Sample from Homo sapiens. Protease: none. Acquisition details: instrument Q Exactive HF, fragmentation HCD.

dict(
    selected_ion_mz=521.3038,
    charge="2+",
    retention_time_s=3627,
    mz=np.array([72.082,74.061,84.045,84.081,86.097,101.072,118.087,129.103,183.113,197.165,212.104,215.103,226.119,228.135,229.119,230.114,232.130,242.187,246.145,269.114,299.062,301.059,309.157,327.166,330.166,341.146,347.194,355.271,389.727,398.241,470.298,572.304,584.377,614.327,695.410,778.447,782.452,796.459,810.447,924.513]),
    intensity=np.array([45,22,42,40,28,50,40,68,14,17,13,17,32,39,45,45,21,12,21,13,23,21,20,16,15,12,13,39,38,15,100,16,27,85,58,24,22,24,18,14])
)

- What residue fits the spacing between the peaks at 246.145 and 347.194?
  The step is 101.049; threonine (T) has residue mass 101.048 and matches it.

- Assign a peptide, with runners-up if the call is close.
  1. KLIDPQTQV (secure)

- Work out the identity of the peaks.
    72.082 immonium V
  74.061 immonium T
  84.045 immonium Q-NH3
  84.081 immonium K-NH3
  86.097 immonium L/I
  101.072 immonium Q
  118.087 y(1)
  212.104 internal QT-H2O
  226.119 internal PQ
  228.135 y(2)-H2O
  229.119 y(2)-NH3
  230.114 internal QT
  242.187 b(2)
  246.145 y(2)
  309.157 internal PQT-H2O
  327.166 internal PQT
  330.166 y(3)-NH3
  341.146 internal DPQ
  347.194 y(3)
  355.271 b(3)
  389.727 b(7)-H2O++
  470.298 b(4)
  572.304 y(5)
  695.410 b(6)
  778.447 b(7)-H2O
  796.459 b(7)
  924.513 b(8)

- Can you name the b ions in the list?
  b2, b3, b4, b6, b7 and b8.

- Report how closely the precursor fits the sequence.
  The expected m/z is 521.3006, making the error +6.2 ppm.

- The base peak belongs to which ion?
  m/z 470.298 is identified as b(4), representing the first 4 residues (KLID), charge 1+.